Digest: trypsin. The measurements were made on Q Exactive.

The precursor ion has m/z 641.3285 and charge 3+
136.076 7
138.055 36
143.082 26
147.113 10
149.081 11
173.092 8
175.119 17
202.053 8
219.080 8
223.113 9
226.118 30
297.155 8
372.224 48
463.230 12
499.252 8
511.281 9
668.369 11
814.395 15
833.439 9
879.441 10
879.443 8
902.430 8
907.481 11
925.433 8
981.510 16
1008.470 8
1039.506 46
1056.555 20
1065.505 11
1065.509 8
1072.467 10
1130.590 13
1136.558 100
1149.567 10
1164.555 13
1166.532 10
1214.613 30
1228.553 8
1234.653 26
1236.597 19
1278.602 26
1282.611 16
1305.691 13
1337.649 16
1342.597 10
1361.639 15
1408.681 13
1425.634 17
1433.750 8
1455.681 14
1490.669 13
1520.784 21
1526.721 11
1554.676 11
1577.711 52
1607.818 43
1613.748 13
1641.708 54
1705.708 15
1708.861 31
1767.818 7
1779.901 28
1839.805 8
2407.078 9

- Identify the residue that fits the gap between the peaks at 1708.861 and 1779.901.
  It works out to 71.040, which fits alanine (A) (residue mass 71.037).

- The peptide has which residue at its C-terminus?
  It is lysine (K).

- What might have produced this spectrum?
  AAATSSQAPRPSEPAQPQK
Certainty: 99%

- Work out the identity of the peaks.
  143.082 (b2), 147.113 (y1), 297.155 (b4-H2O), 372.224 (y3), 668.369 (y6), 879.441 (b18-H2O^2), 981.510 (y9), 1234.653 (y11), 1236.597 (b13-H2O), 1305.691 (y12), 1433.750 (y13), 1520.784 (y14), 1607.818 (y15), 1708.861 (y16), 1779.901 (y17)